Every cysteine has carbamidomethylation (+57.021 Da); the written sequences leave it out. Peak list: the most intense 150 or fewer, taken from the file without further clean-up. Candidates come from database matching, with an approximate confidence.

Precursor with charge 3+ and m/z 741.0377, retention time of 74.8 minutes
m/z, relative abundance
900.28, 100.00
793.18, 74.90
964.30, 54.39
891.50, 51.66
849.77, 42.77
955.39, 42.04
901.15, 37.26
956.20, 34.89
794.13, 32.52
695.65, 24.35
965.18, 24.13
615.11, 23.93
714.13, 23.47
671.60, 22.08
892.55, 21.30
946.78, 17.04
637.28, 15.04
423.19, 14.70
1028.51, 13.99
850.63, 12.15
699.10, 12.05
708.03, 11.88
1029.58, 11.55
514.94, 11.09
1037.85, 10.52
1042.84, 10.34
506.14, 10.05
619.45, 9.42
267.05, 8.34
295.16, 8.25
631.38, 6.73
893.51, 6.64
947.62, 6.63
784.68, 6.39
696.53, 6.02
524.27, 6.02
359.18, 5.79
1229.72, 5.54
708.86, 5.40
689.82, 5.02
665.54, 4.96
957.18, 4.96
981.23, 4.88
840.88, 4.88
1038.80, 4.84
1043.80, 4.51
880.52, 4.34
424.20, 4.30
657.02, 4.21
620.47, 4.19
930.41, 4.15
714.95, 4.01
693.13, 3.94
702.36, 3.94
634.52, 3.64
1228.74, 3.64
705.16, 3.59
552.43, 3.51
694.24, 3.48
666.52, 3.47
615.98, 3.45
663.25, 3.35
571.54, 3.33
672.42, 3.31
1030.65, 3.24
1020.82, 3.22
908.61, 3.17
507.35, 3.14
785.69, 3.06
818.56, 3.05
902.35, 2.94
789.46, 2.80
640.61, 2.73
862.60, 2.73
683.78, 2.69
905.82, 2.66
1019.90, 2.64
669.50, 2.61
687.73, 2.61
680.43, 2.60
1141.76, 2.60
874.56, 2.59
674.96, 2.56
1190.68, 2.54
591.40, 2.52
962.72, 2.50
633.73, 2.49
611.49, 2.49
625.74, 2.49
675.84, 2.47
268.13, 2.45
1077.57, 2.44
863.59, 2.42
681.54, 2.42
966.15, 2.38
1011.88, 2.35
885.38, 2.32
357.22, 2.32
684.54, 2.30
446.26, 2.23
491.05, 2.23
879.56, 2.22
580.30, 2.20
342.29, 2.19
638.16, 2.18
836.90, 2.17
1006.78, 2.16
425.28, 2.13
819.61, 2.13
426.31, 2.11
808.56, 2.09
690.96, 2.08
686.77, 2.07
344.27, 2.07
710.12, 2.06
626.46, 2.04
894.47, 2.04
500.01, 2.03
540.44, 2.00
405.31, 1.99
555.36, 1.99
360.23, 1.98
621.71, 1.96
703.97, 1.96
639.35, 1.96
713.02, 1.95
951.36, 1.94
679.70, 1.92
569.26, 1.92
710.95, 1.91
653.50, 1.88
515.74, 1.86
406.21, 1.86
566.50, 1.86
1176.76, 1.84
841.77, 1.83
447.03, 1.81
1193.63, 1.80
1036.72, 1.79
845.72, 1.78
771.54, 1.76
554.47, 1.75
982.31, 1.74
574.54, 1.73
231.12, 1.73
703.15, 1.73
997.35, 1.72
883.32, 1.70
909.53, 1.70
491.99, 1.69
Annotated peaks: 891.50 is y7, 1028.51 is y8, 514.94 is y8++, 615.11 is y10++, 671.60 is y11++, 793.18 is y13++, 849.77 is y14++, 900.28 is y15++, 964.30 is y16++, 295.16 is b2, 423.19 is b3, 524.27 is b4, 637.28 is b5, 1193.63 is b10, 714.13 is b12++, 506.14 is b4-H2O, 267.05 is a2, 1037.85 is y17++ or b17++, 424.20 is b3 isotope, 638.16 is b5 isotope, 892.55 is y7 isotope, 1029.58 is y8 isotope
Best match: M[Oxidation]FQTINEISIHPELYNQK
Estimated probability: 99%
Explained intensity: 47%
Backbone bonds with an ion: 9 of 17
From protein: Asparagine--tRNA ligase (asnS, Q600N9)
Position in protein: 1-18
Observed mass: 2220.091 Da

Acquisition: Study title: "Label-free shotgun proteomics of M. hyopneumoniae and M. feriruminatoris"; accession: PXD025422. Species listed for the study: Mesomycoplasma hyopneumoniae 232 and Mycoplasma feriruminatoris. Sample details: strain: 232; material: cells; medium: Hayflick medium without glucose with 0.5% sodium pyruvate; time: 48 h growth. Protein cleavage by trypsin. Acquired on LTQ Orbitrap Velos with CID. Expect fragment mass errors of up to 0.5 m/z.